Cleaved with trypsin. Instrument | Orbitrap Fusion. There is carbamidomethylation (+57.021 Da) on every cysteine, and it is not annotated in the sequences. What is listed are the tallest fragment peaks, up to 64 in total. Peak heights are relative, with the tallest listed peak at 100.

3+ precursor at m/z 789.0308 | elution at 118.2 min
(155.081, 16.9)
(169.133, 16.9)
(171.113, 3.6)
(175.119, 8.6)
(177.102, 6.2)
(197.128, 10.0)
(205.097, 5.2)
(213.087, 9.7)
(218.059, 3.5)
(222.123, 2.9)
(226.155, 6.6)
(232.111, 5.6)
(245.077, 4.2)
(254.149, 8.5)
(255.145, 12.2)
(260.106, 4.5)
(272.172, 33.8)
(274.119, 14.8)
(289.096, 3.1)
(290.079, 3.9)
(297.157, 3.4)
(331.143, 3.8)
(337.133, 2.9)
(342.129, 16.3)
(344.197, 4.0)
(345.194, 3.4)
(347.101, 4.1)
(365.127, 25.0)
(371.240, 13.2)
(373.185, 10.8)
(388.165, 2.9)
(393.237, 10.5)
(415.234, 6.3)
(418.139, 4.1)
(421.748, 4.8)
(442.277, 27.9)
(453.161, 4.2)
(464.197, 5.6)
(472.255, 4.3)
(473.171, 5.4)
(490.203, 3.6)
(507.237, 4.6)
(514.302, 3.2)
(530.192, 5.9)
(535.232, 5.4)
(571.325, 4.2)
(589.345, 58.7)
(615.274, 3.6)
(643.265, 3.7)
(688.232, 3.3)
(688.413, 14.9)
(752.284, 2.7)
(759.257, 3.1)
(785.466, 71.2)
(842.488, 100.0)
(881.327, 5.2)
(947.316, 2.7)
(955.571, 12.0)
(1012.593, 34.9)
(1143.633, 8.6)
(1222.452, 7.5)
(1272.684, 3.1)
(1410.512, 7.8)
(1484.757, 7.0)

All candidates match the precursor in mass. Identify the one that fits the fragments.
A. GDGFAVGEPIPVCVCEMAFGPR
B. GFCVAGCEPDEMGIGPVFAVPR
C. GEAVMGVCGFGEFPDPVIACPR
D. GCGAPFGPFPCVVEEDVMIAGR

B, which is GFCVAGCEPDEMGIGPVFAVPR. Matching b and y ions: 2 for A, 23 for B, 2 for C and 2 for D.

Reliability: near certain, 99%
Ion assignments: y1 at 175.119 | y2 at 272.172 | y3 at 371.240 | y4 at 442.277 | y5 at 589.345 | y6 at 688.413 | y7 at 785.466 | y7 2+ at 393.237 | y8 at 842.488 | y8 2+ at 421.748 | y9 at 955.571 | y10 at 1012.593 | y11 at 1143.633 | y12 at 1272.684 | y14 at 1484.757 | b2 at 205.097 | b3 at 365.127 | b4 at 464.197 | b5 at 535.232 | b7 at 752.284 | b8 at 881.327 | b11 at 1222.452 | b13 at 1410.512 | y2-NH3 at 255.145 | a2 at 177.102 | a3 at 337.133 | a5 at 507.237 | internal GP at 155.081 | internal PV-CO at 169.133 | internal VA at 171.113 | internal PV at 197.128 | internal PD at 213.087 | internal GC at 218.059 | internal CV-CO at 232.111 | internal DE at 245.077 | internal GPV at 254.149 | internal CV at 260.106 | internal AGC at 289.096 | internal CE at 290.079 | internal CVA at 331.143 | internal EPD at 342.129 | internal PVF at 344.197 | internal GCE at 347.101 | internal CVAG at 388.165 | internal PVFA at 415.234 | internal AGCE at 418.139 | internal PDEM at 473.171 | internal PVFAV at 514.302 | internal PDEMG at 530.192